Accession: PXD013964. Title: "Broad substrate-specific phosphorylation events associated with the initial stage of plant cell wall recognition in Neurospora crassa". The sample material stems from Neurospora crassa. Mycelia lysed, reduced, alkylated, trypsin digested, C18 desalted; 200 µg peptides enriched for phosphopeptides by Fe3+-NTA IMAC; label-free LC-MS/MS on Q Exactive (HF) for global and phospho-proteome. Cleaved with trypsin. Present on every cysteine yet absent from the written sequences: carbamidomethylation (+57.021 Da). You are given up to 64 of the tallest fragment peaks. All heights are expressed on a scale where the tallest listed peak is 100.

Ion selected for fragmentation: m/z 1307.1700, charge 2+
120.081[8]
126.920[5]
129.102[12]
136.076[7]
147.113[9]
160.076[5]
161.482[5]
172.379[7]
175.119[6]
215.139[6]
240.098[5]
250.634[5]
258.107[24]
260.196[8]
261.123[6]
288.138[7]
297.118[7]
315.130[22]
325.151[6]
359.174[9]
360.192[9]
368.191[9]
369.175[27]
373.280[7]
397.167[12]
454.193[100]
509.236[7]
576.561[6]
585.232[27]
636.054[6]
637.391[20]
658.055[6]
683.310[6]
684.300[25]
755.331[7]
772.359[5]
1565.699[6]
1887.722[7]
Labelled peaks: 147.113 = y1 +K | 260.196 = y2 +L | 373.280 = y3 +L | 637.391 = y5 +YT | 258.107 = b2 +QE | 315.130 = b3 +G | 772.359 = b8 | 129.102 = y1-H2O | 240.098 = b2-H2O | 297.118 = b3-H2O | 397.167 = b4-NH3 | 454.193 = b5-NH3 | 585.232 = b6-NH3 | 683.310 = b7-H2O | 684.300 = b7-NH3 | 755.331 = b8-NH3 | 215.139 = internal TL | 288.138 = internal VGM | 359.174 = internal GMVA | 120.081 = imm F | 136.076 = imm Y
Top hit: QEGVGMVAINDAFMLESAIYTLLK
Match confidence: 0.90
PTMs: none; Molecular formula: C117H189N27O36S2; Theoretical neutral mass: 2612.3230 Da; Matched intensity: 72%; Bond coverage: 7 of 23; Stretches of unproven order: Q1-E2, V4-A8, I9-I19, Y20-T21